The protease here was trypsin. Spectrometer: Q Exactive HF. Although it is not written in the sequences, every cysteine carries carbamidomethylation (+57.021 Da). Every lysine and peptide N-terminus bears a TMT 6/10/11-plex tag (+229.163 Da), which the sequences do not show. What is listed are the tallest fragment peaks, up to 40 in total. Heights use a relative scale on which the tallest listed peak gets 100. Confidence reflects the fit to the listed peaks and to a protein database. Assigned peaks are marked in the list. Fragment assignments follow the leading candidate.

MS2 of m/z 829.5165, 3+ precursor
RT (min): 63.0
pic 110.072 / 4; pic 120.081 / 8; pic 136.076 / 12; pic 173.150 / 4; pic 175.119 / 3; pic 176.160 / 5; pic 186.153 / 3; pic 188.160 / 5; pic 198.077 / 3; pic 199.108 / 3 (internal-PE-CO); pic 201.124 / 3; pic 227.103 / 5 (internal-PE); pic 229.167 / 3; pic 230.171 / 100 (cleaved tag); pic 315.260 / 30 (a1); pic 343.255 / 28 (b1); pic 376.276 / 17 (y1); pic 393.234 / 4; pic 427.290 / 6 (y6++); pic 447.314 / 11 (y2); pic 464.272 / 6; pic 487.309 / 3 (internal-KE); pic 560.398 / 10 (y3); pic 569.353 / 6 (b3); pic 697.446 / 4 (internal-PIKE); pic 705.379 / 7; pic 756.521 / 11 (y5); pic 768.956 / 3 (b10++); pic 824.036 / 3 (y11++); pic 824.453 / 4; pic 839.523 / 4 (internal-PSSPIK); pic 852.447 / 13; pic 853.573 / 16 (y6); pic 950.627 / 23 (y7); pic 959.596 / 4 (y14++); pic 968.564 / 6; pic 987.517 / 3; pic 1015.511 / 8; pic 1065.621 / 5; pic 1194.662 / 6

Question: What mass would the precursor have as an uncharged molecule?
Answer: Mass (neutral) 2485.528 Da, computed as (m/z − 1.00728) × 3.

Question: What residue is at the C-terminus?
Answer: K, lysine.

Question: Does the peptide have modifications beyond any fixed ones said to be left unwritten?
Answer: Negative.

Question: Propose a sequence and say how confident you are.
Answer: IPEPSSPIKEPPPVLAK
Confidence: 0.99

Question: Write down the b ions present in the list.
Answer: b1, b3 and b10.

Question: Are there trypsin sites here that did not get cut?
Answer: No cut occurred after K9, so the count is 1.

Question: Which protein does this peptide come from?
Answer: Myopalladin (Mypn, Q5DTJ9), residues 636 to 652.